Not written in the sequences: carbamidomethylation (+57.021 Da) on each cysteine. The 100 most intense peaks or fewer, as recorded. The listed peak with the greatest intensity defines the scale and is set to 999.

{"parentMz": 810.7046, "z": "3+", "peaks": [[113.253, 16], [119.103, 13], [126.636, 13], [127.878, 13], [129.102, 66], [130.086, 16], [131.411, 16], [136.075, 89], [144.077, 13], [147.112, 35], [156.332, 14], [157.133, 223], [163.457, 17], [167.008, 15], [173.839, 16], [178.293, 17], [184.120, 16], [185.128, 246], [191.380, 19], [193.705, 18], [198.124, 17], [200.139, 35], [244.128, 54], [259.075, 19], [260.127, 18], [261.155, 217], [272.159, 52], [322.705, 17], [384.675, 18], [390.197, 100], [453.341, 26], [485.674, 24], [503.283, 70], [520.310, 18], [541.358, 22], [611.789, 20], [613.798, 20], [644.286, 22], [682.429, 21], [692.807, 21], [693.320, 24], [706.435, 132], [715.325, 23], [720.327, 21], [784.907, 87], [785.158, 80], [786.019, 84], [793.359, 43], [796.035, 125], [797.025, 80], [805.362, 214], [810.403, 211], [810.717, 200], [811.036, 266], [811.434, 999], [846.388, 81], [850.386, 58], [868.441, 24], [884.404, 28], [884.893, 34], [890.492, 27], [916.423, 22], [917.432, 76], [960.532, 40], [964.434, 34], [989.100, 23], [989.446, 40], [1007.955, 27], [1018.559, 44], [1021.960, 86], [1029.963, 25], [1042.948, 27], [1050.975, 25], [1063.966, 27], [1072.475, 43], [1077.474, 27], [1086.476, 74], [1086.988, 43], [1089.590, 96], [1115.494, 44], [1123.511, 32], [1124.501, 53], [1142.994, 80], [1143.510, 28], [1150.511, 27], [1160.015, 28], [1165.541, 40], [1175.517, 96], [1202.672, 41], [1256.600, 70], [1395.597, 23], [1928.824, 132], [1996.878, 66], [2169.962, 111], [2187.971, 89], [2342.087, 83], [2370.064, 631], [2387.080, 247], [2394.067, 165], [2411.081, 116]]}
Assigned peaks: 147.11: y1 +K; 261.16: y2 +N; 390.20: y3 +E; 503.28: y4 +L; 846.39: y7 +NND; 917.43: y8 +A; 884.40: y15²⁺; 1123.51: y19²⁺; 185.13: b2 +LA; 272.16: b3 +S; 890.49: b8; 1018.56: b9 +Q; 1089.59: b10 +A; 1202.67: b11 +L; 692.81: b12²⁺ +E[Cation:Fe]; 964.43: b17²⁺; 2169.96: b19 +LE; 129.10: y1-H2O; 130.09: y1-NH3; 244.13: y2-NH3; 715.33: y6-NH3; 1150.51: y20-NH3²⁺; 157.13: a2; 136.08: imm(Y)
Possible peptides: {"LASYLDKVQALEEANNDLENK plus an iron(III) ion in place of three protons (+52.911 Da), site not determined": 0.90}
Protein match: Keratin, type I cytoskeletal 9 (KRT9, P35527); Protein positions: 164-184

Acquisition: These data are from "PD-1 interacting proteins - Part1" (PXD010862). The biological source of the sample is Mus musculus. Sample details: material: CD4+ effector T cells; extract: Strep-Tactin affinity purification of PD-1 complexes. Enzymatic digestion was performed using trypsin. The instrument was Orbitrap Fusion Lumos. The peak lists were processed by MaxQuant, which moves fragments of known charge to their 1+ m/z.